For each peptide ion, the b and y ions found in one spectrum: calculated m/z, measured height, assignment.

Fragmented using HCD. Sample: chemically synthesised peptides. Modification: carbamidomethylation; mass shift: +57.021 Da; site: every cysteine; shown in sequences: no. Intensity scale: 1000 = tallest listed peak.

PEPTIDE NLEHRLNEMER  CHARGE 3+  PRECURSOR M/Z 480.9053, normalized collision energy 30
175.119   100 [y1+], 228.134   100 [b2+]
357.177   30 [b3+], 435.202   40 [y3+]
474.240   110 [y7++], 542.769   710 [y8++]
564.245   30 [y4+], 607.291   1000 [y9++]
650.337   20 [b5+], 663.833   150 [y10++]
678.288   30 [y5+], 791.372   30 [y6+]

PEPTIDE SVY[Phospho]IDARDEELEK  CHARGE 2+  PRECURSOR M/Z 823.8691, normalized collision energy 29
147.113   1000 [y1+], 187.108   190 [b2+]
276.155   640 [y2+], 389.239   480 [y3+]
430.137   830 [b3+], 495.249   110 [y8++]
518.282   210 [y4+], 543.221   120 [b4+]
629.753   480 [b10++], 647.325   420 [y5+]
658.248   490 [b5+], 730.819   860 [y11++]
750.816   140 [b12++], 780.353   130 [y12++]
989.490   660 [y8+], 1000.414   430 [b8+]
1104.517   520 [y9+], 1129.456   370 [b9+]
1217.601   230 [y10+], 1258.499   900 [b10+]
1371.583   880 [b11+], 1500.625   660 [b12+]

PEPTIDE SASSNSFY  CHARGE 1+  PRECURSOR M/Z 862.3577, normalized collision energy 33
159.076   1000 [b2+], 182.081   293 [y1+]
246.108   909 [b3+], 329.150   950 [y2+]
333.140   192 [b4+], 416.182   151 [y3+]
447.183   444 [b5+], 534.215   717 [b6+]
681.284   182 [b7+]

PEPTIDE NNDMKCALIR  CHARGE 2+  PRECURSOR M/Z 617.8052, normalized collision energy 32
175.119   381 [y1+], 229.093   286 [b2+]
288.203   143 [y2+], 344.120   381 [b3+]
380.729   95 [y6++], 401.287   95 [y3+]
446.249   190 [y7++], 472.324   238 [y4+]
503.762   238 [y8++], 632.355   1000 [y5+]
760.450   524 [y6+], 891.490   428 [y7+]
947.407   48 [b8+], 1006.517   428 [y8+]

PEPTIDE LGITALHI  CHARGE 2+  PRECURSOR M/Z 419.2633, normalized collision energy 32
132.102   290 [y1+], 171.113   170 [b2+]
269.161   1000 [y2+], 382.245   190 [y3+]
453.282   140 [y4+], 554.330   560 [y5+]
667.414   110 [y6+], 706.425   60 [b7+]
724.435   330 [y7+]

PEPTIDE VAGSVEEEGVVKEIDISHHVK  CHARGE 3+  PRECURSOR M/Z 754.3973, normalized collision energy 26
147.113   20 [y1+], 171.113   310 [b2+]
228.134   60 [b3+], 246.181   10 [y2+]
315.166   90 [b4+], 360.711   10 [y6++]
383.240   40 [y3+], 414.235   50 [b5+]
603.336   40 [y10++], 607.331   50 [y5+]
652.870   30 [y11++], 657.333   20 [b13++]
720.415   60 [y6+], 730.915   80 [y13++]
795.436   120 [y14++], 835.442   90 [y7+]
859.957   190 [y15++], 924.479   460 [y16++]
948.526   20 [y8+], 957.452   20 [b10+]
974.013   280 [y17++], 1008.505   30 [b19++]
1017.529   140 [y18++], 1046.039   1000 [y19++]
1081.558   330 [y20++], 1304.732   20 [y11+]

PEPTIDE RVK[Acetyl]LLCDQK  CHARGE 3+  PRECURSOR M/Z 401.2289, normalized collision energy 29
147.113   270 [y1+], 213.645   360 [b3++]
256.177   30 [b2+], 275.171   210 [y2+]
390.198   140 [y3+], 426.282   1000 [b3+]
539.366   980 [b4+], 550.229   810 [y4+]
652.450   140 [b5+], 663.313   300 [y5+]
776.397   70 [y6+]